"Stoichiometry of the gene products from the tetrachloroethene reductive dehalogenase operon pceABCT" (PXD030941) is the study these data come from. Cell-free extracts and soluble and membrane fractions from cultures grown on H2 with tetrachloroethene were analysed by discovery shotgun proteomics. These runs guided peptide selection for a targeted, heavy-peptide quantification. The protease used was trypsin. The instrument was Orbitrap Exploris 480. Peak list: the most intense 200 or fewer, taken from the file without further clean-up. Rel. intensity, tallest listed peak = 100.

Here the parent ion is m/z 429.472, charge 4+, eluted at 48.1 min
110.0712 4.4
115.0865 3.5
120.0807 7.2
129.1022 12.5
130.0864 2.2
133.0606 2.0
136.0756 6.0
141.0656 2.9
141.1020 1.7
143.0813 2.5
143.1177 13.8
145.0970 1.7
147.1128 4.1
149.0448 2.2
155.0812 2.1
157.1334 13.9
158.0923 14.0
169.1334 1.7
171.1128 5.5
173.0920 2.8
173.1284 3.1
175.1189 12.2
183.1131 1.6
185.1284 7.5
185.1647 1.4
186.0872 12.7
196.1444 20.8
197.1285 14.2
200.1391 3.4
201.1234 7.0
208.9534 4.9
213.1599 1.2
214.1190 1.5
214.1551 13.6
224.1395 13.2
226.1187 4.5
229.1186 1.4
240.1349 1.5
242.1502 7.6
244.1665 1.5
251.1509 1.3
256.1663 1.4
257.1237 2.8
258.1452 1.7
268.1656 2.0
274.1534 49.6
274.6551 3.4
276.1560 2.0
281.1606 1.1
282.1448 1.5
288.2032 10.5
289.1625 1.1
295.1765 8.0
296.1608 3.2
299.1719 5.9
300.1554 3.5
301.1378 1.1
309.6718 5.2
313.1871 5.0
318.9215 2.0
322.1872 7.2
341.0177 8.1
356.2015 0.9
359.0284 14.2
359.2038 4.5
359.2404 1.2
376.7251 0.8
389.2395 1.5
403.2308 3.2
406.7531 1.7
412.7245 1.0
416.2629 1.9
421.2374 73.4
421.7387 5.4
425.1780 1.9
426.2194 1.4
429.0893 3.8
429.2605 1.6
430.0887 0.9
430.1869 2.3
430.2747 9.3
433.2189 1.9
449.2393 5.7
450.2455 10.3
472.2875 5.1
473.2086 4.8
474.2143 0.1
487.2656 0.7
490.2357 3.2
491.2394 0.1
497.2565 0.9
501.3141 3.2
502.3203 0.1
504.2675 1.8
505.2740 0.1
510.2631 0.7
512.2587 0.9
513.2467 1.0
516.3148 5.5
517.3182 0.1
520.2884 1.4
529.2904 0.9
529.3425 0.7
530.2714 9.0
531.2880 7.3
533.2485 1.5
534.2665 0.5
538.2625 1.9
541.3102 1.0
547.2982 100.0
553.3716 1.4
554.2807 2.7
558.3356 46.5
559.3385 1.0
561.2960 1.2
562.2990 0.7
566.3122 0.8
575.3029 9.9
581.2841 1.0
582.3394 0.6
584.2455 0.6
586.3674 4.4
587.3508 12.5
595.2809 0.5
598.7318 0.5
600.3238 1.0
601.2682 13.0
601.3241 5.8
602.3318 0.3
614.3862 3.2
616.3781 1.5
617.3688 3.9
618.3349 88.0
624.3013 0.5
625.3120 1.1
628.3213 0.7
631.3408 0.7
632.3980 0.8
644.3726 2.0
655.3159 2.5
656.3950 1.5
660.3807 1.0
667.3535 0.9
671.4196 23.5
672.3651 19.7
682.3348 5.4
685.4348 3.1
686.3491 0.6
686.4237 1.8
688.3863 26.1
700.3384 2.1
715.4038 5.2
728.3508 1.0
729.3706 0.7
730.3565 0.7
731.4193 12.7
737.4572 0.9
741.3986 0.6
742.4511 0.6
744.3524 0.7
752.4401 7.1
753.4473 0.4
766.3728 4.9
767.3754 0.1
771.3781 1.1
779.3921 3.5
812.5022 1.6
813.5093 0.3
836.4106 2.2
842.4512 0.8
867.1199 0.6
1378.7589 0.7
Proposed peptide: TADHIIDIGPGAGAHGGR, probability 80%; or something else, probability 20%
Neutral mass: 1713.859 Da
Marked peaks: 158.0923 y1-17, 175.1189 y1, 682.3348 y8, 766.3728 b7, 110.0712 immonium H, 779.3921 y9, 173.0920 b2, 554.2807 y6, 836.4106 y10, 155.0812 b2-18, 538.2625 b5, 425.1780 b4, 145.0970 a2, 426.2194 y4, 625.3120 y7, 289.1625 y3, 497.2565 y5, 510.2631 a5, 767.3754 b7 M+1